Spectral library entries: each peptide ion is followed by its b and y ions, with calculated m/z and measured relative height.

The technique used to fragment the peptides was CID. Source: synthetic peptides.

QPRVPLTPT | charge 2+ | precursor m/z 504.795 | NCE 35
mz=889.5254 int=0.02 b8
mz=880.5251 int=0.01 y8
mz=792.4727 int=0.43 b7
mz=783.4723 int=0.01 y7
mz=691.4250 int=0.04 b6
mz=627.3712 int=0.01 y6
mz=578.3409 int=0.01 b5
mz=528.3028 int=0.07 y5
mz=481.2881 int=0.05 b4
mz=445.2664 int=0.09 b8++
mz=440.7662 int=0.01 y8++
mz=431.2500 int=0.04 y4
mz=396.7400 int=0.01 b7++
mz=392.2398 int=0.01 y7++
mz=382.2197 int=0.01 b3
mz=346.2161 int=0.01 b6++
mz=318.1660 int=0.11 y3
mz=241.1477 int=0.01 b4++
mz=226.1186 int=0.01 b2
mz=217.1183 int=1.00 y2

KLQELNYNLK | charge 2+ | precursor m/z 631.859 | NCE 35
mz=1134.6154 int=0.94 y9
mz=1116.6047 int=0.34 b9
mz=1021.5313 int=1.00 y8
mz=1003.5208 int=0.39 b8
mz=893.4727 int=0.70 y7
mz=889.4778 int=0.16 b7
mz=764.4301 int=0.52 y6
mz=726.4145 int=0.14 b6
mz=651.3461 int=0.43 y5
mz=612.3715 int=0.23 b5
mz=567.8113 int=0.10 y9++
mz=558.8060 int=0.23 b9++
mz=537.3031 int=0.26 y4
mz=511.2693 int=0.05 y8++
mz=502.2640 int=0.20 b8++
mz=499.2875 int=0.10 b4
mz=447.2400 int=0.01 y7++
mz=445.2425 int=0.02 b7++
mz=374.2398 int=0.15 y3
mz=370.2449 int=0.10 b3
mz=363.7109 int=0.01 b6++
mz=326.1767 int=0.02 y5++
mz=260.1969 int=0.11 y2
mz=242.1863 int=0.18 b2

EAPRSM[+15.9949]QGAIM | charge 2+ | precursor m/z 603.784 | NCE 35
mz=1077.5179 int=0.01 y10
mz=1057.5095 int=0.03 b10
mz=1006.4808 int=0.04 y9
mz=944.4254 int=0.23 b9
mz=909.4281 int=0.01 y8
mz=873.3883 int=0.01 b8
mz=816.3669 int=0.04 b7
mz=753.3270 int=0.02 y7
mz=688.3083 int=0.03 b6
mz=666.2949 int=0.01 y6
mz=541.2729 int=0.02 b5
mz=539.2626 int=0.05 y10++
mz=529.2584 int=1.00 b10++
mz=519.2595 int=0.04 y5
mz=503.7440 int=0.42 y9++
mz=472.7164 int=0.26 b9++
mz=455.2177 int=0.03 y8++
mz=454.2408 int=0.03 b4
mz=437.1978 int=0.03 b8++
mz=391.2010 int=0.02 y4
mz=344.6578 int=0.01 b6++
mz=334.1795 int=0.01 y3
mz=298.1397 int=0.01 b3
mz=271.1401 int=0.01 b5++
mz=263.1424 int=0.18 y2
mz=201.0870 int=0.02 b2